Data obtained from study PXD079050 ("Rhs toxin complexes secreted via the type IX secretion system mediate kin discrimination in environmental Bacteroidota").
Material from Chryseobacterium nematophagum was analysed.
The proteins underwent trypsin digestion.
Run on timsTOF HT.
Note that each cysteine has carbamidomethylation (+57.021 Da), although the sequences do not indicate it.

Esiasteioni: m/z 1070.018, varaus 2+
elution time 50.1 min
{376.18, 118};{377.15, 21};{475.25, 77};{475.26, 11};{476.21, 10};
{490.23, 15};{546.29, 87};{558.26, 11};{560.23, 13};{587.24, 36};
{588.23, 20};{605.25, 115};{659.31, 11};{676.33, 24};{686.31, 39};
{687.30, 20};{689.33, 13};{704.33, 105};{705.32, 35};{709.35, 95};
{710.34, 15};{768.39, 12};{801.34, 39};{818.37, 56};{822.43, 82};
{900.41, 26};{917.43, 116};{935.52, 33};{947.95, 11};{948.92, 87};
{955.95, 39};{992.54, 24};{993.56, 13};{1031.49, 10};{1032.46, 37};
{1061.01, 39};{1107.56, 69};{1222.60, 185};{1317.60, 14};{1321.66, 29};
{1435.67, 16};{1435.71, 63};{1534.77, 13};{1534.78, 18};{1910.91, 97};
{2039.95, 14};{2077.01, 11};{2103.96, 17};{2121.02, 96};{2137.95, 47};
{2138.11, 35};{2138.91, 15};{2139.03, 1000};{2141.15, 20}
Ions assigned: 2139.03 = p+ | 1222.60 = y12+ | 376.18 = b3+ | 917.43 = b8+ | 605.25 = b5+ | 704.33 = b6+ | 1910.91 = y18+ | 709.35 = y7+ | 546.29 = y6+ | 822.43 = y8+ | 475.25 = y5+ | 1107.56 = y11+ | 1435.71 = y14+ | 818.37 = b7+ | 955.95 = y18++ | 686.31 = b6-H2O+ | 1061.01 = p-H2O++ | 801.34 = b7-NH3+ | 1032.46 = b9+ | 587.24 = b5-H2O+ | 935.52 = y9+ | 1321.66 = y13+ | 900.41 = b8-NH3+ | 992.54 = y10+ | 676.33 = a6+ | 377.15 = FND internal | 588.23 = b5-NH3+ | 687.30 = b6-NH3+ | 490.23 = b4+ | 2039.95 = y19+ | 1317.60 = b12+ | 1534.77 = y15+ | 476.21 = FNDV internal
Ranking:
1. VEFNDVNVDN(+0.98)GILYAVGGDK [confident, 99%]
Molecular formula: C94H143N23O34
Share of listed intensity explained: 84%
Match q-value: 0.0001